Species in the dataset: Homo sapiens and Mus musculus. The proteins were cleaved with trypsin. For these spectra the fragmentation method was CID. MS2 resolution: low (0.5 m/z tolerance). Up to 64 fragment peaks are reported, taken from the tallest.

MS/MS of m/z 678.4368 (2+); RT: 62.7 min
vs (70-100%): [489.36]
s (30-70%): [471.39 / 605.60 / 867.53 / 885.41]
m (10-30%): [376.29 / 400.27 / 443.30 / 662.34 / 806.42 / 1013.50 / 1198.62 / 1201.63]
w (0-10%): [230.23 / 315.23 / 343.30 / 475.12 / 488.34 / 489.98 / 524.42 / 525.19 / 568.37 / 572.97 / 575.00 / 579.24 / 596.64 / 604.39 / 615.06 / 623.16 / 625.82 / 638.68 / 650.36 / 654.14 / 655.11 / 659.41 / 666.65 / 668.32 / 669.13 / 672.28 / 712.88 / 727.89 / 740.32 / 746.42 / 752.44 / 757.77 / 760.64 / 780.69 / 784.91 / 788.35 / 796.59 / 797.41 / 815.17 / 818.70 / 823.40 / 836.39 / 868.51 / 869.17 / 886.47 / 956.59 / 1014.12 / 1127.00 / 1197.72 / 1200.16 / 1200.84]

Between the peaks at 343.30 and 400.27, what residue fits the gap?
The spacing comes out at 56.97. That corresponds to glycine (G), residue mass 57.02.

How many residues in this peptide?
Its length is 9 residues.

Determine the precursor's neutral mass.
1354.859 Da, i.e. (m/z − 1.00728) × 2.

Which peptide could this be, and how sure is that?
(+229.16)-LGAPLADIK(+229.16) (secure)

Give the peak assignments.
- 315.23: a1
- 343.30: b1
- 376.29: y1
- 400.27: b2
- 443.30: a3
- 471.39: b3 or y2-18
- 489.36: y2
- 568.37: b4
- 604.39: y3
- 752.44: b6
- 867.53: b7
- 885.41: y6
- 886.47: y6 iso1
- 956.59: y7
- 1013.50: y8

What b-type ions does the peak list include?
b1, b2, b4, b6 and b7.

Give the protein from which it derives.
Interferon gamma inducible protein 47 (Ifi47, Q99M59, Mus musculus), residues 339 to 347.

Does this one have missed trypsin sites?
Missed sites: 0.

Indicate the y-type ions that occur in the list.
y1, y2, y3, y6, y7 and y8.